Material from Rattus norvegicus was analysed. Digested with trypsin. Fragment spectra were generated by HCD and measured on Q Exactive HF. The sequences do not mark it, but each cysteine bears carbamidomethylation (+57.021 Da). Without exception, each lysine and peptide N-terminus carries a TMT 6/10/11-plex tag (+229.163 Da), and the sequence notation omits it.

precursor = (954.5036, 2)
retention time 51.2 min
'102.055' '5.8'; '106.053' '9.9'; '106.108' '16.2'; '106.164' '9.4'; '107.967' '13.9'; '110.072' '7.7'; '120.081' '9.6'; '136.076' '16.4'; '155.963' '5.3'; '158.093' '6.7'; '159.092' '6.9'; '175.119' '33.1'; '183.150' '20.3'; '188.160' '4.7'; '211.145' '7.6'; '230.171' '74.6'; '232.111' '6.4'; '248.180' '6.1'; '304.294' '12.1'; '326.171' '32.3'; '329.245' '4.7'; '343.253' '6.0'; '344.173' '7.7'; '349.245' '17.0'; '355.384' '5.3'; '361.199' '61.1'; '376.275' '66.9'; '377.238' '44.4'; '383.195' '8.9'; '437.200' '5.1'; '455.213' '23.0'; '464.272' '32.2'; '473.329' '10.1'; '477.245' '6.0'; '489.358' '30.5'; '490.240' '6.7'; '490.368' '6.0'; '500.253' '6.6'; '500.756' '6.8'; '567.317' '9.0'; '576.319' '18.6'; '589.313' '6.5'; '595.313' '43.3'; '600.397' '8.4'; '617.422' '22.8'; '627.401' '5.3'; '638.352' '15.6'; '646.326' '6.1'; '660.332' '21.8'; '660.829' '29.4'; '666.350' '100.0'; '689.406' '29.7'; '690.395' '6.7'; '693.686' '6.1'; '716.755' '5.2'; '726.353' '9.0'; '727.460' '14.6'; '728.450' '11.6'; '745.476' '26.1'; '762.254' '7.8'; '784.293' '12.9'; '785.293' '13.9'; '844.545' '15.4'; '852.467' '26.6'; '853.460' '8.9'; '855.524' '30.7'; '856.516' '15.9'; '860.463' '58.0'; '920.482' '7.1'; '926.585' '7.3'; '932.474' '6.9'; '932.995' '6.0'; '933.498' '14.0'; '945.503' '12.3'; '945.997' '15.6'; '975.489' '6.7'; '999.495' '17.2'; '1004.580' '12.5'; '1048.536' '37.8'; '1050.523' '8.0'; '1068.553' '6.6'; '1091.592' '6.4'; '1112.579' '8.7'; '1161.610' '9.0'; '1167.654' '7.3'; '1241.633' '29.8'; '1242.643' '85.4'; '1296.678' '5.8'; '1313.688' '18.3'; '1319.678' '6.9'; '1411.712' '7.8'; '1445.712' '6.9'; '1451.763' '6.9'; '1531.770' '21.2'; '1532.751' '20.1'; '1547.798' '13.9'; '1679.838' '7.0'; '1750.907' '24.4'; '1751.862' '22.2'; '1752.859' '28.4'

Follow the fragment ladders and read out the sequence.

The precursor, m/z 954.5036 with charge state 2+, has neutral mass 1906.993 Da.

y series | from C-terminus | start H2O + H+ (19.018):
y1 175.119: +156.101 = R
y2 361.199: +186.080 = W
y3 490.240: +129.041 = E
y4 589.313: +99.073 = V
y5 646.326: +57.013 = G
y7 860.463: +214.137 = a gap (could be L/I + T, in either order)
y8 975.489: +115.026 = D
y? 1242.643: +267.154 = an unassigned stretch
y? 1313.688: +71.045 = A
y? 1531.770: +218.082 = a gap (could be A + M(+15.99), or M + S, in either order)
Delta (MH+ - last y): 376.23 = F with the terminal +229.16

b ladder from the N-terminus, baseline proton = 1.007:
b1 377.238: +376.231 = F with the terminal +229.16
b2 464.272: +87.034 = S
b3 595.313: +131.041 = M
b4 666.350: +71.037 = A
b? 933.498: +267.148 = an unassigned stretch
b? 1048.536: +115.038 = D
b? 1161.610: +113.074 = L/I
b? 1319.678: +158.068 = a gap (could be A + S, or G + T, in either order)
b? 1547.798: +228.120 = a gap (could be D + L/I, or E + V, in either order)
(MH+ - H2O) less the final b ion: 342.19 = a gap (could be R + W, in either order)

Across the two ladders, b 1161.610 to the complement of y 646.326: 101.07 = T

The steps fix FSMA<gap 267.148>DLTGVEWR, where a mass stands for residues that they leave open. Mass does not tell L from I, so L stands for either.

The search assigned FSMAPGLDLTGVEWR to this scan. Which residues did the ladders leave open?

Gap 267.148 -> PGL (267.158)
Whole peptide: calculated 1906.981 Da, measured 1906.993.

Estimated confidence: 99%
Peak annotations:
102.055,immonium E
120.081,immonium F
158.093,y1-NH3
159.092,immonium W
175.119,y1
230.171,intact tag
344.173,y2-NH3
349.245,a1
361.199,y2
377.238,b1
383.195,internal PGLD
464.272,b2
490.240,y3
567.317,a3
589.313,y4
595.313,b3
638.352,a4
646.326,y5
666.350,b4
860.463,y7
933.498,b7
945.503,parent-H2O(2+)
945.997,parent-NH3(2+)
975.489,y8
1048.536,b8
1161.610,b9
1242.643,y11
1313.688,y12
1319.678,b11
1531.770,y14
1547.798,b13